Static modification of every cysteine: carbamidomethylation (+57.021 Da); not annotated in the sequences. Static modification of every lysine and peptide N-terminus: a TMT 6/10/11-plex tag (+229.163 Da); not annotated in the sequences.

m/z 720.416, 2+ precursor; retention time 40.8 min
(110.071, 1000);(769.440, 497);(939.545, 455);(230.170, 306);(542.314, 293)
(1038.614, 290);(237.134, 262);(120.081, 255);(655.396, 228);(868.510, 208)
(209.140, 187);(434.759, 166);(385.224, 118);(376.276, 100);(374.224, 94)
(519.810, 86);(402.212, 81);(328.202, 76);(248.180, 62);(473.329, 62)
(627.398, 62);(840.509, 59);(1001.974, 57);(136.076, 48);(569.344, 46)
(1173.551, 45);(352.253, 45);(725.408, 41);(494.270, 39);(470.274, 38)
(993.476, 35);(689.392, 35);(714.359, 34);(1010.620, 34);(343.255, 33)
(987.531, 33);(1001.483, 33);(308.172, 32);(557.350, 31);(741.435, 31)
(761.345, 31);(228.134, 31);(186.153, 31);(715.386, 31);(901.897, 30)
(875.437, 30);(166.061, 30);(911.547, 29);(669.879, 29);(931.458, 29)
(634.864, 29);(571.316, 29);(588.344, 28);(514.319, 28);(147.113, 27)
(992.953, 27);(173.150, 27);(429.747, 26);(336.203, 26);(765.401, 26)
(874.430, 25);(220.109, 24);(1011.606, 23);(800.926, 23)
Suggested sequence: GSPAINVAVHVF 0.99
Modified residues: only the fixed ones; Elemental formula: C64[13C]4H107N16[15N]O17; Monoisotopic mass: 1438.8135 Da; Matched intensity: 71%; Bonds covered: 8 of 11; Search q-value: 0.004; Protein: Transthyretin (TTR, P02766); Species: Homo sapiens; Cleavage: one end was not made by the enzyme
Matched peaks: 110.071 is immonium H; 120.081 is immonium F; 209.140 is int(VH-CO); 228.134 is int(IN); 230.170 is intact tag; 237.134 is int(VH); 308.172 is int(AVH); 336.203 is int(VHV); 374.224 is b2; 402.212 is y3; 514.319 is a4; 542.314 is b4; 588.344 is b10^2; 627.398 is a5; 655.396 is b5; 769.440 is b6; 840.509 is a7; 868.510 is b7; 911.547 is a8; 939.545 is b8; 1010.620 is a9; 1038.614 is b9

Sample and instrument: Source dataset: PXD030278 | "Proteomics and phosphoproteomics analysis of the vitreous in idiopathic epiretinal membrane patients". Sample from Homo sapiens. The sample: material: vitreous humor. Proteins were subjected to digestion with trypsin. MS2 spectra: HCD, acquired on Orbitrap Exploris 480.